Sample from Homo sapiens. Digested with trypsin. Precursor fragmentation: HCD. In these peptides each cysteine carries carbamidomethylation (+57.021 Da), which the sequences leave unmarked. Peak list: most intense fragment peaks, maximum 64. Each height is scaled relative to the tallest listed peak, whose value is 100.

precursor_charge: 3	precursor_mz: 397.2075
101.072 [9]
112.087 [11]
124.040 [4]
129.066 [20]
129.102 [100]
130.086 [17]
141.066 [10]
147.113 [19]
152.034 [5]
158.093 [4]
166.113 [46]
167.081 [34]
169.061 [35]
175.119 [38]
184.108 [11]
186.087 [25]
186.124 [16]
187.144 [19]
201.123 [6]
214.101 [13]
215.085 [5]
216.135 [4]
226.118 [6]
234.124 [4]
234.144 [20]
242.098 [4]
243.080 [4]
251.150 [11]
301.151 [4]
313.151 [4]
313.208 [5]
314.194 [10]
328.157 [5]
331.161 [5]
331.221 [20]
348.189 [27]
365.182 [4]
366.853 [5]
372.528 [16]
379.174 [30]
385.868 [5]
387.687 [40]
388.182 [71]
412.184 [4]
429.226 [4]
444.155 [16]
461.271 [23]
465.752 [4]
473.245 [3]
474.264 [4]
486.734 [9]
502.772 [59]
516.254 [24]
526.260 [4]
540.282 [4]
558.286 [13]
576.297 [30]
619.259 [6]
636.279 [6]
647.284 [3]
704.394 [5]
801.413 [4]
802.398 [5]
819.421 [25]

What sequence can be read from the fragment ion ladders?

The precursor at m/z 397.2075, charge 3+, has a neutral mass of 1188.601 Da.

With water plus a proton (19.018) as the starting point, the y ladder from the C-terminus reads:
y1 147.113: +128.095 = K
y2 234.144: +87.031 = S
y3 348.189: +114.045 = N
y4 461.271: +113.082 = L/I
y5 576.297: +115.026 = D
y6 704.394: +128.097 = K
y7 819.421: +115.027 = D
Delta (MH+ - last y): 370.19 = a stretch that the mass alone does not identify

Together the steps give {370.19}DKDLNSK, with each open stretch written as its mass. Read L as L or I.

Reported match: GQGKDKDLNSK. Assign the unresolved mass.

GQGK weighs 370.196, for the gap of 370.19.
Whole peptide: calculated 1188.610 Da, measured 1188.601.

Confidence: 0.99
Matched peaks: 101.072 -> imm. Q, 129.102 -> y1-H2O, 130.086 -> y1-NH3, 147.113 -> y1, 158.093 -> a2, 169.061 -> b2-NH3, 186.087 -> b2, 216.135 -> y2-H2O, 234.144 -> y2, 301.151 -> GKD internal, 331.161 -> y3-NH3, 348.189 -> y3, 365.182 -> b7²⁺, 461.271 -> y4, 465.752 -> y8-NH3²⁺, 474.264 -> y8²⁺, 502.772 -> y9²⁺, 558.286 -> y5-H2O, 576.297 -> y5, 704.394 -> y6, 801.413 -> y7-H2O, 802.398 -> y7-NH3, 819.421 -> y7